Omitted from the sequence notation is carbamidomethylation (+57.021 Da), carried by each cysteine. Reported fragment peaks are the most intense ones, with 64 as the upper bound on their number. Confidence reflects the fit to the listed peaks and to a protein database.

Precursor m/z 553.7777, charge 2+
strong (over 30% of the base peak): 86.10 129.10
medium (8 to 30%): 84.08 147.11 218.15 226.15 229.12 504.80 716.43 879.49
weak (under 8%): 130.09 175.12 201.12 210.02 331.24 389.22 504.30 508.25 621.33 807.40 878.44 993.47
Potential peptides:
#1 LDAGEIAFDR: almost certain, 99%
Modified residues: none
Theoretical neutral mass: 1105.5404 Da
Precursor mass error: +0.4 ppm
Intensity explained: 25%
Backbone bonds with an ion: 6 of 9
Protein match: P-loop guanosine triphosphatase-dependent zinc chaperone (zinU, Q88E29)
Taxon: Pseudomonas putida
Order taken from the database: G4-E5, A7-D9
Annotated peaks:
- 86.10: immonium L/I
- 175.12: y(1)+
- 201.12: a(2)+
- 229.12: b(2)+
- 508.25: y(4)+
- 621.33: y(5)+
- 807.40: y(7)+
- 878.44: y(8)+
- 993.47: y(9)+

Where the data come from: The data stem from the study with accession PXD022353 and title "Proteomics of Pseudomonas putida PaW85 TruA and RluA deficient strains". This sample is of Pseudomonas putida KT2440 origin. Protease: trypsin. Spectrometer: LTQ Orbitrap XL.